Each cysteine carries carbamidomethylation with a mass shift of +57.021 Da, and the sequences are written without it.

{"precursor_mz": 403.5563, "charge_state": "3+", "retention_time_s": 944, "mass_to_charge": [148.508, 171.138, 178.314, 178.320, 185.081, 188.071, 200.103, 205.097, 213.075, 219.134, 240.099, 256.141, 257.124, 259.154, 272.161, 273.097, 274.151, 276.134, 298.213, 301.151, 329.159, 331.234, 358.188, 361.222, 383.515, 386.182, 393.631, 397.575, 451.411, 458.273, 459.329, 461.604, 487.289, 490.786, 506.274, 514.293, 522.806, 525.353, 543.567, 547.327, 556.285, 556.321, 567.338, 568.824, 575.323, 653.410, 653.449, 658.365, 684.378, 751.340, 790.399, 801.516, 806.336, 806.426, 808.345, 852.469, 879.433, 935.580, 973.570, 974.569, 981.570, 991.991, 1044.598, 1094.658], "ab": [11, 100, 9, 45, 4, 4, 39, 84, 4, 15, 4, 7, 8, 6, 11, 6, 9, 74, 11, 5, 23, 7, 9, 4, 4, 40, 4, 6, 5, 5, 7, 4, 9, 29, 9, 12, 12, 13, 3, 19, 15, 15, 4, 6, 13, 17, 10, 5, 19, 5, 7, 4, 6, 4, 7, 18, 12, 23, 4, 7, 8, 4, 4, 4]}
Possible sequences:
1. VTIKKDVDGAY	probable
Molecular formula: C54H89N13O18 | Monoisotopic mass: 1207.6449 Da | Precursor mass error: +1.8 ppm | Matched intensity: 8% | Bond coverage: 5 of 10 | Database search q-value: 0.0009 | Protein match: Keratin, type II cytoskeletal 1 (KRT1, P04264) | Protein positions: 285-295 | Measured neutral mass: 1207.647 Da | Residues the ladder does not order: V1-I3, K5-V7, D8-G9
Peaks accounted for:
331.234  c3
459.329  c4
487.289  c9 2+
514.293  b10 2+
522.806  c10 2+
751.340  z7
801.516  c7
879.433  z8
973.570  c9
1044.598  c10

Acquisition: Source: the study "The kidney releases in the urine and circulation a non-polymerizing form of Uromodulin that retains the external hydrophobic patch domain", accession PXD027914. organism=Homo sapiens. Sample details: method: Orbitrap Fusion Lumos, chymotrypsin digest, EThcD. The proteins underwent chymotrypsin digestion. The data were collected using EThcD fragmentation.